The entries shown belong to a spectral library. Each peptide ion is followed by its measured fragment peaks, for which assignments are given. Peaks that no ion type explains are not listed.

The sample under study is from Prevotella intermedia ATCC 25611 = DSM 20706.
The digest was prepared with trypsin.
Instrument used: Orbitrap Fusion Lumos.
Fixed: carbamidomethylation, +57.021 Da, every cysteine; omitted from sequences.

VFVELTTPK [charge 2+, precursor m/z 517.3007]
- 86.096; 52 <imm. L/I>
- 120.080; 57 <imm. F>
- 129.102; 25 <y1-H2O>
- 130.086; 25 <y1-NH3>
- 147.112; 19 <y1>
- 219.149; 100 <a2>
- 244.165; 51 <y2>
- 247.144; 56 <b2>
- 345.213; 25 <y3>
- 688.391; 20 <y6>
- 787.460; 82 <y7>
- 934.520; 31 <y8>
Assignment confidence: 99%

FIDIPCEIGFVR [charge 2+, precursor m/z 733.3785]
- 120.080; 21 <imm. F>
- 175.118; 4 <y1>
- 201.123; 6 <int(ID-CO)>
- 229.118; 2 <int(ID)>
- 230.095; 1 <int(PC-CO)>
- 233.165; 35 <a2>
- 258.090; 3 <int(PC)>
- 261.159; 18 <b2>
- 274.187; 1 <y2>
- 376.186; 53 <b3>
- 387.133; 4 <int(PCE)>
- 478.276; 4 <y4>
- 489.247; 11 <y8²⁺>
- 500.217; 3 <int(IPCE)>
- 591.361; 7 <y5>
- 704.307; 1 <int(PCEIGF)>
- 720.403; 4 <y6>
- 880.433; 7 <y7>
- 960.459; 3 <y8-NH3>
- 977.485; 100 <y8>
- 1090.570; 8 <y9>
- 1205.595; 22 <y10>
Assignment confidence: 99%

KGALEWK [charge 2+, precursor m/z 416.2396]
- 84.044; 6 <imm. E-H2O>
- 84.080; 100 <imm. K-NH3>
- 86.096; 70 <imm. L/I>
- 101.107; 4 <a1>
- 102.055; 6 <imm. E>
- 129.102; 75 <y1-H2O>
- 130.086; 29 <y1-NH3>
- 147.113; 35 <y1>
- 159.092; 19 <imm. W>
- 169.097; 5 <b2-NH3>
- 240.134; 7 <b3-NH3>
- 242.150; 8 <int(GAL)>
- 316.166; 5 <y2-NH3>
- 333.192; 21 <y2>
- 371.192; 6 <int(GALE)>
- 407.726; 6 <precursor-NH3²⁺>
- 408.226; 6 <precursor-NH3²⁺ M+1>
- 444.225; 6 <y3-H2O>
- 462.234; 4 <y3>
- 482.261; 5 <b5-NH3>
- 703.377; 15 <y6>
Assignment confidence: 98%

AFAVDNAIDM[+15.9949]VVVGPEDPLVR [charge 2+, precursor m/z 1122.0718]
- 120.080; 4 <imm. F>
- 143.118; 2 <int(AV-CO)>
- 171.112; 2 <int(AV)>
- 175.119; 10 <y1>
- 191.118; 5 <a2>
- 211.144; 2 <int(PL)>
- 219.113; 17 <b2>
- 230.077; 2 <int(DN)>
- 263.069; 2 <int(DM[+15.9949])>
- 274.187; 2 <y2>
- 286.139; 2 <int(AVD)>
- 290.150; 17 <b3>
- 301.114; 6 <int(DNA)>
- 329.146; 2 <int(VDN)>
- 361.223; 2 <a4>
- 362.138; 2 <int(DM[+15.9949]V)>
- 389.218; 3 <b4>
- 400.182; 4 <int(AVDN)>
- 414.198; 2 <int(DNAI)>
- 433.208; 2 <int(FAVD)>
- 467.298; 4 <y4-NH3>
- 484.324; 100 <y4>
- 486.237; 1 <b5-H2O>
- 504.246; 2 <b5>
- 599.351; 5 <y5>
- 601.262; 6 <b6-NH3>
- 618.289; 3 <b6>
- 672.299; 6 <b7-NH3>
- 689.325; 8 <b7>
- 785.383; 2 <b8-NH3>
- 802.409; 2 <b8>
- 825.446; 10 <y7>
- 865.445; 2 <y8-NH3>
- 882.467; 46 <y8>
- 917.435; 2 <b9>
- 981.535; 26 <y9>
- 1047.448; 2 <b10-NH3>
- 1064.476; 2 <b10>
- 1080.603; 20 <y10>
- 1179.670; 6 <y11>
- 1262.708; 7 <y12-CH4SO>
- 1326.702; 3 <y12>
- 1377.735; 17 <y13-CH4SO>
- 1441.734; 6 <y13>
- 1490.819; 8 <y14-CH4SO>
- 1554.819; 3 <y14>
- 1561.859; 3 <y15-CH4SO>
- 1675.895; 2 <y16-CH4SO>
- 1790.924; 3 <y17-CH4SO>
- 1854.921; 1 <y17>
Assignment confidence: 99%